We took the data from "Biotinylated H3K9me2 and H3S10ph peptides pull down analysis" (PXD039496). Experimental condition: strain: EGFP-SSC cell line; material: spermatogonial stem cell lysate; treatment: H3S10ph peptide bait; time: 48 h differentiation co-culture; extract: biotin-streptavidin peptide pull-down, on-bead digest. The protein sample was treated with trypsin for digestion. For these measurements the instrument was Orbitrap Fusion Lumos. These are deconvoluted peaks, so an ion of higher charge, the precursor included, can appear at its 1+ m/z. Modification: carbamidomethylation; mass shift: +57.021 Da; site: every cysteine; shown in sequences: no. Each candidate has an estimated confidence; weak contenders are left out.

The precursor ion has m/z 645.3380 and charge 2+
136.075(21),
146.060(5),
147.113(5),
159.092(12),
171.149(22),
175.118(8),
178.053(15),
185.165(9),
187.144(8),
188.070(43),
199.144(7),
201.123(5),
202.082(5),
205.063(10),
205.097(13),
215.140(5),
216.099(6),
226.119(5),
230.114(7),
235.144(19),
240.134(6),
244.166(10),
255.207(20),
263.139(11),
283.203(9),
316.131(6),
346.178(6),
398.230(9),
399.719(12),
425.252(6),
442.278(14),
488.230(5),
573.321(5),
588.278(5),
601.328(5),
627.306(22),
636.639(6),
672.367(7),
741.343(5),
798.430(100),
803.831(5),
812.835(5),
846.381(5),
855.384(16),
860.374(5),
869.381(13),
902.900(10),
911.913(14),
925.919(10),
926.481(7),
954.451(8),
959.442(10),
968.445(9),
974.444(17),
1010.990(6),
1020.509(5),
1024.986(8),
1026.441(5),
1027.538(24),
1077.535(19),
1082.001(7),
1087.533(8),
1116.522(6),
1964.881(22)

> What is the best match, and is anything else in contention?
VYTQPQMPGLR 0.99

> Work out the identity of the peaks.
136.075 is imm Y, 175.118 is y1, 235.144 is a2, 263.139 is b2, 346.178 is b3-H2O, 399.719 is y7^2, 425.252 is y4-NH3, 442.278 is y4, 573.321 is y5, 798.430 is y7, 926.481 is y8, 1027.538 is y9

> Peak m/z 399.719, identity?
m/z 399.719 corresponds to y7^2, i.e. the last 7 residues (PQMPGLR), charge 2+.